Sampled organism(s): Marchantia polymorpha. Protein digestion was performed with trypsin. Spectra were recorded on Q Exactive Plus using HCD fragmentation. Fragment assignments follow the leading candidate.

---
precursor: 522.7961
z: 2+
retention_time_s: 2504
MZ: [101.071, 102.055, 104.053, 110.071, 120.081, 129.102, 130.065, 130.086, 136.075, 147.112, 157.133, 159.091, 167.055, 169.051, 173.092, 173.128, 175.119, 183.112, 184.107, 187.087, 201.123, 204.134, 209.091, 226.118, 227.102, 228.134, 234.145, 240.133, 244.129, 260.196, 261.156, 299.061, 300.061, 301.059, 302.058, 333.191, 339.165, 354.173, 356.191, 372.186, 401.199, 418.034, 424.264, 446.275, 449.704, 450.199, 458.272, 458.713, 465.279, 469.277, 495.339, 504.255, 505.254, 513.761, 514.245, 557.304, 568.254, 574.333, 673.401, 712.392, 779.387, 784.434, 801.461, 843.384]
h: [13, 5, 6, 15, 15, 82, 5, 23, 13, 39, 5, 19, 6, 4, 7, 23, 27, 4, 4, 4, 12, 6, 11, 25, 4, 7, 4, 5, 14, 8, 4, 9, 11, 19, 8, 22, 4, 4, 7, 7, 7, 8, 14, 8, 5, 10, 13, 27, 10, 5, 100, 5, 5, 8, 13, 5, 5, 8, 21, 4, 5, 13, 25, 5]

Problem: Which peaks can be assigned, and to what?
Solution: 101.071: immonium Q | 129.102: y1-H2O+ | 130.086: y1-NH3+ | 147.112: y1+ | 159.091: immonium W | 226.118: b2-H2O+ | 227.102: b2-NH3+ | 244.129: b2+ | 333.191: y2+ | 354.173: b3-H2O+ | 356.191: int. QVQ | 372.186: b3+ | 446.275: y3+ | 465.279: y7++ | 469.277: int. QVQL | 557.304: y4-NH3+ | 574.333: y4+ | 673.401: y5+ | 712.392: b6+ | 784.434: y6-NH3+ | 801.461: y6+

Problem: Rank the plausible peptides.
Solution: DKQVQLWK, very high, 99%

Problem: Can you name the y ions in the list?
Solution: y1, y2, y3, y4, y5, y6 and y7.

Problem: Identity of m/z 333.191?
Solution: The signal at m/z 333.191 is annotated y2+: the last 2 residues (WK), charge 1+.

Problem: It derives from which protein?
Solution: ESCRT-II complex subunit VPS25 (AXG93_4182s1200, A0A176VFL9), residues 26 to 33.

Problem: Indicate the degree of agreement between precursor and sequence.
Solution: Against the calculated m/z of 522.7955, the error is +1.2 ppm.